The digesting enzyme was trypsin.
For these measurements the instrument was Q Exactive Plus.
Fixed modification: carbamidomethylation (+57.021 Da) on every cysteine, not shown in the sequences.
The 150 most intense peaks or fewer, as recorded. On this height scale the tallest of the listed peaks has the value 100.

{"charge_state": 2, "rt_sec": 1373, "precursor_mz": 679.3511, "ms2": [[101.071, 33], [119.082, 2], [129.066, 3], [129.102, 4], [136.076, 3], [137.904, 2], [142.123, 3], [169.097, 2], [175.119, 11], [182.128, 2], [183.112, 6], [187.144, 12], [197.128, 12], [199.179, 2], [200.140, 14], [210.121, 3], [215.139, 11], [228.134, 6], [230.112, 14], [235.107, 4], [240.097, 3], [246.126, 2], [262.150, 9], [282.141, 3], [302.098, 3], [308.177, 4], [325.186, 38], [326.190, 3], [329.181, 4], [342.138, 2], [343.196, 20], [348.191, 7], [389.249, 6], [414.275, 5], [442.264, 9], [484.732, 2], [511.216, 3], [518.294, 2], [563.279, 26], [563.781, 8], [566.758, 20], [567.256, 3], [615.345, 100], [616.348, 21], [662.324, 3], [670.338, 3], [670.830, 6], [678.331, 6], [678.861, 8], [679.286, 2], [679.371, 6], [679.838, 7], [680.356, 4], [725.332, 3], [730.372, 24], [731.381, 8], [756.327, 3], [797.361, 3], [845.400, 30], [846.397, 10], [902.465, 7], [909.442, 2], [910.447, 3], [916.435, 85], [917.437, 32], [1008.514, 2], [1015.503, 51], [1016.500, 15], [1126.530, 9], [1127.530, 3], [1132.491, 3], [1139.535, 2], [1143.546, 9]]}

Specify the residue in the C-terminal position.
Residue: arginine (R).

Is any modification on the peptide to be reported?
Negative.

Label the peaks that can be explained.
175.119: y1+, 389.249: y3+, 518.294: y4+, 615.345: y5+, 730.372: y6+, 845.400: y7+, 916.435: y8+, 1015.503: y9+, 215.139: b2+, 343.196: b3+, 442.264: b4+, 1126.530: y10-NH3+, 563.279: y10-H2O++, 197.128: b2-H2O+, 325.186: b3-H2O+, 187.144: a2+, 670.338: precursor-H2O++, 670.830: precursor-NH3++, 200.140: int(QV-CO), 228.134: int(QV), 230.112: int(TQ), 302.098: int(ADD), 329.181: int(TQV), 101.071: immonium Q, 326.190: b3-H2O+ M+1, 563.781: y10-H2O++ M+1, 616.348: y5+ M+1, 731.381: y6+ M+1, 846.397: y7+ M+1, 917.437: y8+ M+1, 1016.500: y9+ M+1, 1127.530: y10-NH3+ M+1

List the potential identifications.
* LTQVADDPETLR, probability 0.99

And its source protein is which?
LIM and SH3 domain protein Lasp (NEZAVI_LOCUS12183, A0A9P0HKA6), residues 97 to 108.